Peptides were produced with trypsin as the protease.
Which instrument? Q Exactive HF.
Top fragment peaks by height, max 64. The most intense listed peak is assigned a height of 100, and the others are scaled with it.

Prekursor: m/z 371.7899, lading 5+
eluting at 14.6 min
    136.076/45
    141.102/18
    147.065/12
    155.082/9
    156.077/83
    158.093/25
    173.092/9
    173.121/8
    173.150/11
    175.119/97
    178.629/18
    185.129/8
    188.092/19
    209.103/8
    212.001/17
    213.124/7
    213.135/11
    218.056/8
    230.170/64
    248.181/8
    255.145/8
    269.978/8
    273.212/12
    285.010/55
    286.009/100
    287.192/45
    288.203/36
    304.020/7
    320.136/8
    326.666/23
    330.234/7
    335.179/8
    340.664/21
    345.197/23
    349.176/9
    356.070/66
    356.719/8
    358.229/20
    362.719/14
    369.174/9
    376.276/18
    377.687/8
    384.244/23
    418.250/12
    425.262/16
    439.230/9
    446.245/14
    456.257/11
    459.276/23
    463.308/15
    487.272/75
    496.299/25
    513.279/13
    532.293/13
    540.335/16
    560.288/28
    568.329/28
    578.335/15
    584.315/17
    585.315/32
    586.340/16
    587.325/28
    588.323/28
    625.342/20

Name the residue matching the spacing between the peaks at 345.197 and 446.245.
Between the peaks lies a gap of 101.048, matching threonine (T), for which the residue mass is 101.048.

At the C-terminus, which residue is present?
Arginine, symbol R.

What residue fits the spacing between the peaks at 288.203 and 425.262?
Delta = 137.059; match: histidine (H) (residue mass 137.059).

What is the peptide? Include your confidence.
[+229.1629]-DTNHGPQNHEAHLR - 0.99

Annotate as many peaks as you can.
158.09: y1-NH3, 175.12: y1, 213.14: y3(2+), 230.17: intact tag, 288.20: y2, 340.66: b4-NH3(2+), 345.20: b1, 349.18: b4(2+), 369.17: b5-NH3(2+), 377.69: b5(2+), 418.25: a2, 425.26: y3, 446.25: b2, 496.30: y4, 532.29: a3, 560.29: b3, 625.34: y5